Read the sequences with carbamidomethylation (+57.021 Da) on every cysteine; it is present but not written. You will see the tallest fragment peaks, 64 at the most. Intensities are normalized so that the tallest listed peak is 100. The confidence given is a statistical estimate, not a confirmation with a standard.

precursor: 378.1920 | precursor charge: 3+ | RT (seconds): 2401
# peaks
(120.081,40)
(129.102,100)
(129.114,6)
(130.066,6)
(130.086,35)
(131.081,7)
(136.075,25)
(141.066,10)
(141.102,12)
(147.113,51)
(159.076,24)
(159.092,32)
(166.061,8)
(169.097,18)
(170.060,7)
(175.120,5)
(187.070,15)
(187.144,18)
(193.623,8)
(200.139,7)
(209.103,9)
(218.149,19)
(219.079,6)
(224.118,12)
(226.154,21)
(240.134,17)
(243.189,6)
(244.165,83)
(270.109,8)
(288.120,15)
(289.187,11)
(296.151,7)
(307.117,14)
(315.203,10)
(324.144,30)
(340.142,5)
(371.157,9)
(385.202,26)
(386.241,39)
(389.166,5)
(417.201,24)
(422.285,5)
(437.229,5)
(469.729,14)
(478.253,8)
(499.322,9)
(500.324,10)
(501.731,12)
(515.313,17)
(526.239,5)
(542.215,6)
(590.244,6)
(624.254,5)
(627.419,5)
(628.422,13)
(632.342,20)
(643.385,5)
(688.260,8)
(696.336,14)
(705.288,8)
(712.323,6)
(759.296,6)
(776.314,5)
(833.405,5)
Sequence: IWHAM(ox)YAPK (0.99)
Mods: oxidation on M5
Molecular formula: C54H77N13O12S
Calculated monoisotopic mass: 1131.5535 Da
Matched intensity: 47%
Cleavages seen: 5 of 8
From protein: Extra-cytoplasmic Solute Receptor (bug, Q1LS60)
Protein positions: 252-260
Order not fixed by the main ion series: I1-W2, A4-Y6
Peak assignments:
ion	m/z
y_1	147.113
y_2	244.165
y_3	315.203
y_6	696.336
y_7	833.405
y_7++	417.201
b_3	437.229
y_1-H2O	129.102
y_1-NH3	130.086
y_2-H2O	226.154
y_6-CH4SO	632.342
y_7-CH4SO++	385.202
y_8-NH3++	501.731
int. WHAM(ox)	542.215
imm(Y)	136.075
imm(W)	159.092
Likely also present: TGETIKIPAAK, 3+, precursor 376.89. Ions: b_2 159.076, y_2 218.149, b_3 288.120, y_3 289.187, y_4 386.241, b_4 389.166, y_5 499.322, y_6 627.419

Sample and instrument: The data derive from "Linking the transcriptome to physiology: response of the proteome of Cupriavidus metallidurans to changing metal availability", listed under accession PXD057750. The specimen is from Cupriavidus metallidurans CH34. Digestion of the proteins employed trypsin. For these measurements the instrument was Orbitrap Exploris 480 and fragmentation was done by HCD.